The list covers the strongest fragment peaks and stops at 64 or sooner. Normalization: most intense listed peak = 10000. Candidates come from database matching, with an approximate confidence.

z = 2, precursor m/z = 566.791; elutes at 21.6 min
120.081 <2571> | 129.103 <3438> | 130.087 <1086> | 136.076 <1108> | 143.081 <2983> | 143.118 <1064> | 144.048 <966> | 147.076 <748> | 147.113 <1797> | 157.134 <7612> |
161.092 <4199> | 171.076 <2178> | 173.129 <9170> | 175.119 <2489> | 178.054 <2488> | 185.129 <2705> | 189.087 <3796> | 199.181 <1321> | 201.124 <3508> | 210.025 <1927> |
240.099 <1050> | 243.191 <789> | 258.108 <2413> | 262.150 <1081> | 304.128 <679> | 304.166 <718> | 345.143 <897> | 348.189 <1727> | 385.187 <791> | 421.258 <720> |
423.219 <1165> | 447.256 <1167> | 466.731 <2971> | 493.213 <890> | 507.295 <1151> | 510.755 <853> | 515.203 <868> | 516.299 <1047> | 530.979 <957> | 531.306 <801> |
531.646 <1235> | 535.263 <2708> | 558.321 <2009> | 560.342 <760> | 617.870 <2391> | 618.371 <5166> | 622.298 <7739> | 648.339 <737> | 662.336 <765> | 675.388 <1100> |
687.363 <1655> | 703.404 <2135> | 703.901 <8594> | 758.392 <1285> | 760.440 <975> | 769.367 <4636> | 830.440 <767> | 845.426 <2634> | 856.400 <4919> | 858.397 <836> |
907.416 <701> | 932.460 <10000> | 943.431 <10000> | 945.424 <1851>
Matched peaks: 175.119 y1 +R, 421.258 y3 +FV, 558.321 y4 +H, 687.363 y5 +E, 758.392 y6 +A, 845.426 y7 +S, 423.219 y7²⁺, 932.460 y8 +S, 466.731 y8²⁺, 201.124 b2 +SL, 173.129 a2, 120.081 imm. F
Best hit: SLSSAEHFVR
Posterior probability: 99%
Competing matches: none
Modifications: none | Molecular formula: C49H77N15O16 | Monoisotopic mass: 1131.5673 Da | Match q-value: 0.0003 | Neutral mass: 1131.567 Da

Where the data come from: Digested with trypsin. The measurements used LTQ Orbitrap Elite as the mass spectrometer and HCD for fragmentation.